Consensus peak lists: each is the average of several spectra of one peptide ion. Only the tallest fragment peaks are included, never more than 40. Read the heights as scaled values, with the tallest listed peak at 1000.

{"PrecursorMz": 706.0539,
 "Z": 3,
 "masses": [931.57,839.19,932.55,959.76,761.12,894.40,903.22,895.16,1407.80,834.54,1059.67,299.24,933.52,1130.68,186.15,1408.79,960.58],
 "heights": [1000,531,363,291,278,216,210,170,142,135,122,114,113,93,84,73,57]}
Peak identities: 834.54 y7; 931.57 y8; 1059.67 y9; 1130.68 y10; 1407.80 y13; 761.12 y14++; 839.19 y16++; 903.22 y17++; 959.76 y18++; 894.40 y17-H2O++ or y17-NH3++; 932.55 y8 iso1; 1408.79 y13 iso1
Peptide: VVIQGVLGGYAKPPLSETC[+57.0215]K
Match confidence: 90%
Mods: carbamidomethylation on C19 | Calculated mass: 2115.1398 Da | Bond coverage: 9 of 19 | Order taken from the database: G5-V6, G8-Y10, P14-K20

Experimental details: Sample origin: Zea mays. Fragmentation was carried out by HCD. Fragment tolerance: 0.5 m/z.